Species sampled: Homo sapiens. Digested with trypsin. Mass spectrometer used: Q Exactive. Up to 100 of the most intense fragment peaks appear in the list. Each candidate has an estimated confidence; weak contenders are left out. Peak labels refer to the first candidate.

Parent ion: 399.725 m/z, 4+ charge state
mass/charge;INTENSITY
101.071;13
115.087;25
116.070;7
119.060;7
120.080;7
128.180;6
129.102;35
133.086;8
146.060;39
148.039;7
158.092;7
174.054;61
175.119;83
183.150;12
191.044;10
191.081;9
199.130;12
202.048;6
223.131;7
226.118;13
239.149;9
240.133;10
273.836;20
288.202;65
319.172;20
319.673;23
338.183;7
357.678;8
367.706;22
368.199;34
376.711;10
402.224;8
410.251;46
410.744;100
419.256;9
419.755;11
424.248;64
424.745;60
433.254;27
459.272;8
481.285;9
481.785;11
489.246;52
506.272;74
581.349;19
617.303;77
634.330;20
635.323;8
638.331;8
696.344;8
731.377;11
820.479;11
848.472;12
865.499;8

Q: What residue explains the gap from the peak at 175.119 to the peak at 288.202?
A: Observed difference: 113.083. Matching residue: leucine or isoleucine (L/I). Residue mass: 113.084.

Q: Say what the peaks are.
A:
175.119  y1 +R
288.202  y2 +I
506.272  y3 +W[Dioxidation]
634.330  y4 +Q
731.377  y5 +P
376.711  b6 2+
865.499  b7 +I
433.254  b7 2+
158.092  y1-NH3
489.246  y3-NH3
617.303  y4-NH3
357.678  y5-NH3 2+
239.149  b2-H2O
240.133  b2-NH3
120.080  b2-H2O 2+
638.331  b5-NH3
319.673  b5-NH3 2+
367.706  b6-H2O 2+
848.472  b7-NH3
424.248  b7-H2O 2+
424.745  b7-NH3 2+
101.071  a1
226.118  PQ internal
481.285  NRPI internal

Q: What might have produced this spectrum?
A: QKQNRPIPQW[Dioxidation]IR, 90%

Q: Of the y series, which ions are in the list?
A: y1, y2, y3, y4 and y5.

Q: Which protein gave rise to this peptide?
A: Putative ribosomal protein eL39-like 5 (RPL39P5, Q59GN2), residues 17 to 28 (other genes whose proteins hold it: 1).

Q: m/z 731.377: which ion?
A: The annotation at m/z 731.377 is y5, which stands for the last 5 residues (PQWIR), charge 1+.

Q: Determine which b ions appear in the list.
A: b6 and b7.